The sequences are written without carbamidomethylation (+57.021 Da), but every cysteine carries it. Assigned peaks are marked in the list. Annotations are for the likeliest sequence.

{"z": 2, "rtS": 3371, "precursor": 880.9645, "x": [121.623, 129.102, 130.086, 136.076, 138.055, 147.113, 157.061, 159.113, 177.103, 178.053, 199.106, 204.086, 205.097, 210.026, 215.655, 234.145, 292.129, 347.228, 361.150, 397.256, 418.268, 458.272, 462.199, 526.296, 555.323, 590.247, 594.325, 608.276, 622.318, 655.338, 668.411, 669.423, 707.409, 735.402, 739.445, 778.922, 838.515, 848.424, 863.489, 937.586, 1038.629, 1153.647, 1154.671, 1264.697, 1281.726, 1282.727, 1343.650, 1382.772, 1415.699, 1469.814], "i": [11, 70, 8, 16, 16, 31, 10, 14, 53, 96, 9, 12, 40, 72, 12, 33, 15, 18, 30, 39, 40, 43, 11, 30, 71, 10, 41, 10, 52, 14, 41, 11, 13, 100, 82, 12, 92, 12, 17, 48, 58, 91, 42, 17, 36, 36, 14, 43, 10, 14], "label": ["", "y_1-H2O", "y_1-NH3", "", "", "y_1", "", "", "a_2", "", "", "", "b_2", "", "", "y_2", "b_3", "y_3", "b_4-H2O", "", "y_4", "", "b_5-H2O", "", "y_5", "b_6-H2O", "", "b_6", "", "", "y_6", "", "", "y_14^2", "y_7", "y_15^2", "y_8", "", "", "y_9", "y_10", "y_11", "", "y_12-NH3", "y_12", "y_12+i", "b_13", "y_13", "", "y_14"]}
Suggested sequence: GFSSTQDTVVALHALSK
Confidence in the match: 99%
Mods: none
Formula: C77H125N21O26
Calculated mass: 1759.9105 Da
Precursor mass error: +2.3 ppm
Intensity explained: 66%
Backbone bonds with an ion: 15 of 16
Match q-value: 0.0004
Peptide ends: one end was not made by the enzyme
Residues whose order the peaks leave open: G1-F2

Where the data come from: Sample species: Homo sapiens. Experimental condition: material: depleted plasma; time: baseline; treatment: none (pre-treatment); clinical group: axial spondyloarthritis, responder. Protease for the digest: trypsin. These spectra were measured on Q Exactive HF.